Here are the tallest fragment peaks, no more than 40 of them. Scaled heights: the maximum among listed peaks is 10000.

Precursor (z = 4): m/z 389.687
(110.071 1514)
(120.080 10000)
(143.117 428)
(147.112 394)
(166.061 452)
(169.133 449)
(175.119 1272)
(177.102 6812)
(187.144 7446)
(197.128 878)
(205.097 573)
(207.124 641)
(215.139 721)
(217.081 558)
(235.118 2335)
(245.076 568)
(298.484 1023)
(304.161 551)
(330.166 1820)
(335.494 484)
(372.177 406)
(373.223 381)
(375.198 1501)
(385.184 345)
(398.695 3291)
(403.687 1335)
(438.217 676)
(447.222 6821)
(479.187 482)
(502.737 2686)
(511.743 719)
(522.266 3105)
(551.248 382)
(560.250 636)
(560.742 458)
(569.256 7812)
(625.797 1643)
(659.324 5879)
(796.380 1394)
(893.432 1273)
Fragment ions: 175.119 y1 | 304.161 y2 | 375.198 y3 | 522.266 y4 | 659.324 y5 | 330.166 y5 2+ | 796.380 y6 | 398.695 y6 2+ | 893.432 y7 | 447.222 y7 2+ | 298.484 y7 3+ | 511.743 y8 2+ | 569.256 y9 2+ | 625.797 y10 2+ | 205.097 b2 | 438.217 y7-H2O 2+ | 502.737 y8-H2O 2+ | 560.250 y9-H2O 2+ | 560.742 y9-NH3 2+ | 177.102 a2 | 385.184 parent-H2O 4+ | 187.144 int. TL-CO | 197.128 int. TL-H2O | 207.124 int. PH-CO | 215.139 int. TL | 217.081 int. DE-CO | 235.118 int. PH | 245.076 int. DE | 372.177 int. PHH | 479.187 int. DEPH | 110.071 immonium H | 120.080 immonium F
Top candidate: GFTLDEPHHFAER
Estimated probability: 0.99
Modifications: none | Molecular formula: C70H98N20O21 | Calculated monoisotopic mass: 1554.7215 Da | Share of listed intensity explained: 95% | Bonds covered: 11 of 12 | Precursor neutral mass: 1554.719 Da

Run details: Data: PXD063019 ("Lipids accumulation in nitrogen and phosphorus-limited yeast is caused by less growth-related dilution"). Species listed for the study: Yarrowia lipolytica and Rhodotorula toruloides. Recorded for this sample: strain: IFO0880; material: cells; method: label-free data-dependent acquisition, Orbitrap Fusion Lumos. Proteins were proteolysed with trypsin. The peptide ions were fragmented by HCD.